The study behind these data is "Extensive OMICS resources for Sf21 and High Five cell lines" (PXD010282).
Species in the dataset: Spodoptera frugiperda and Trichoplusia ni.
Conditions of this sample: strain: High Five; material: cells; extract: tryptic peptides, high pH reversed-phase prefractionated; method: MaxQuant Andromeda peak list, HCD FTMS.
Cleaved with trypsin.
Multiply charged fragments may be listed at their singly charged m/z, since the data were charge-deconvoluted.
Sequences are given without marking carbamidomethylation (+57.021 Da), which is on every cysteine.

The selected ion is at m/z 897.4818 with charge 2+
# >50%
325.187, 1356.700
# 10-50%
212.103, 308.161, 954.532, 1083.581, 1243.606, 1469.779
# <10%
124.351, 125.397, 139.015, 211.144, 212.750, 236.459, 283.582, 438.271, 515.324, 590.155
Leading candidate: NPLILCEPVQDLQVR, secure, 99%
Calculated monoisotopic mass: 1792.9506 Da; Bond coverage: 7 of 14; Organism: Trichoplusia ni; Neutral mass: 1792.949 Da
Peak annotations: 211.144 [PL internal], 212.103 [b(2)], 308.161 [b(3)-NH3], 325.187 [b(3)], 438.271 [b(4)], 515.324 [y(4)], 954.532 [y(8)], 1083.581 [y(9)], 1243.606 [y(10)], 1356.700 [y(11)], 1469.779 [y(12)]